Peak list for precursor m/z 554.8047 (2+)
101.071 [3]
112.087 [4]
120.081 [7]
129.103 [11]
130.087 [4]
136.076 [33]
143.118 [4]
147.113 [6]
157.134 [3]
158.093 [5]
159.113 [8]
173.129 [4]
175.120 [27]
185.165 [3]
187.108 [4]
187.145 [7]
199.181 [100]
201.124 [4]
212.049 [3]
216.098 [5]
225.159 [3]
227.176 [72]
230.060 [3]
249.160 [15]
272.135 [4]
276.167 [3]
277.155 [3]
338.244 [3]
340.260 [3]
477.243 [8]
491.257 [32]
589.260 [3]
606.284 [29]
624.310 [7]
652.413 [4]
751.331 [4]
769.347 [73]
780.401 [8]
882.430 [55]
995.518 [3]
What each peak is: 147.11 y1; 769.35 y6; 882.43 y7; 995.52 y8; 227.18 b2; 340.26 b3; 129.10 y1-H2O; 130.09 y1-NH3; 199.18 a2; 101.07 immonium Q
Interpretation: LLLQLEAT[Phospho]K
Confidence: 0.55
Other contenders: ILLDS[Phospho]VQLK, 0.30; other, 0.15

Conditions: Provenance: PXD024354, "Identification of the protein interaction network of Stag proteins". The analysed material came from Homo sapiens. Sample details: strain: HCT116 RAD21-mAID-mClover OsTIR1; material: chromatin-bound protein immunoprecipitate. The peptides come from proteins digested with trypsin. Mass spectrometer used: Q Exactive. Peaks come from MaxQuant's processed lists, in which most multiply charged fragments are given as 1+.